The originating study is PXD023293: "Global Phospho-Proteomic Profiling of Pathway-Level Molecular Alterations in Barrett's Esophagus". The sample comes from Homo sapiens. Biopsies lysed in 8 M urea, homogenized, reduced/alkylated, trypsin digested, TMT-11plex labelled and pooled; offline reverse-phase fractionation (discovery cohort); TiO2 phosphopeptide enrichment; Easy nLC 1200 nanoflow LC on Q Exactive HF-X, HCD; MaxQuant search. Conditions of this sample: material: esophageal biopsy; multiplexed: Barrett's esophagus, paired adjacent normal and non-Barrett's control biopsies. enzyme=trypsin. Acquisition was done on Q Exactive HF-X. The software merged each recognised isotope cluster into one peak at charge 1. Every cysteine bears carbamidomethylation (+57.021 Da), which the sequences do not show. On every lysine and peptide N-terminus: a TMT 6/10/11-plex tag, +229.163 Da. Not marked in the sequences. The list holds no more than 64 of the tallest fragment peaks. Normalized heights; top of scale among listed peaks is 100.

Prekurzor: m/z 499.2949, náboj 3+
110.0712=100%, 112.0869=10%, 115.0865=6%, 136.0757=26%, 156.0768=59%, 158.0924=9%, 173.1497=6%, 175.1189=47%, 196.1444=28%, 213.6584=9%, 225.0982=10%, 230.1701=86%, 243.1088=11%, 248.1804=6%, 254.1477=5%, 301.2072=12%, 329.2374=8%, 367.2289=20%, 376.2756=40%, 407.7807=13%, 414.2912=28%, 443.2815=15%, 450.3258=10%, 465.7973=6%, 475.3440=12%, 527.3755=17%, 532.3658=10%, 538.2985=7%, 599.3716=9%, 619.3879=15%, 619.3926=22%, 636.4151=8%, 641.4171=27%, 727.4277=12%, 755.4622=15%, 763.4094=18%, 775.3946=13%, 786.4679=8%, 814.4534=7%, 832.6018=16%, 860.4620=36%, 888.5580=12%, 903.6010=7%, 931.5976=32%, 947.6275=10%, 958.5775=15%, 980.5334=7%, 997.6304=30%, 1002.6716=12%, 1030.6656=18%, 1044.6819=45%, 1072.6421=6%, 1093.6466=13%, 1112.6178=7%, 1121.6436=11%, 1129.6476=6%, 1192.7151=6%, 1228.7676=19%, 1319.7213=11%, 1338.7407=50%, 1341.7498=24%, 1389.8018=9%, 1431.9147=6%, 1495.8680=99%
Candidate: HLRPPQYVTR, probability 99%
Mods: only the fixed ones
Elemental formula: C65[13C]4H111N20[15N]O16
Monoisotopic mass: 1494.8622 Da
Protein: Protein FAM83H (FAM83H, Q6ZRV2)
Taxon: Homo sapiens
Identified fragments:
110.0712=100% immonium H, 112.0869=10% immonium R-NH3, 115.0865=6% ?, 136.0757=26% immonium Y, 156.0768=59% ?, 158.0924=9% y(1)-NH3, 173.1497=6% ?, 175.1189=47% y(1), 196.1444=28% ?, 213.6584=9% ?, 225.0982=10% ?, 230.1701=86% whole tag, 243.1088=11% ?, 248.1804=6% ?, 254.1477=5% ?, 301.2072=12% ?, 329.2374=8% ?, 367.2289=20% b(1), 376.2756=40% ?, 407.7807=13% ?, 414.2912=28% ?, 443.2815=15% ?, 450.3258=10% ?, 465.7973=6% ?, 475.3440=12% ?, 527.3755=17% ?, 532.3658=10% ?, 538.2985=7% y(4), 599.3716=9% ?, 619.3879=15% b(3)-NH3, 619.3926=22% ?, 636.4151=8% b(3), 641.4171=27% ?, 727.4277=12% ?, 755.4622=15% ?, 763.4094=18% y(6), 775.3946=13% ?, 786.4679=8% ?, 814.4534=7% ?, 832.6018=16% ?, 860.4620=36% y(7), 888.5580=12% ?, 903.6010=7% ?, 931.5976=32% ?, 947.6275=10% ?, 958.5775=15% b(6), 980.5334=7% ?, 997.6304=30% ?, 1002.6716=12% ?, 1030.6656=18% ?, 1044.6819=45% ?, 1072.6421=6% ?, 1093.6466=13% a(7), 1112.6178=7% y(9)-NH3, 1121.6436=11% b(7), 1129.6476=6% y(9), 1192.7151=6% ?, 1228.7676=19% ?, 1319.7213=11% ?, 1338.7407=50% ?, 1341.7498=24% ?, 1389.8018=9% ?, 1431.9147=6% ?, 1495.8680=99% precursor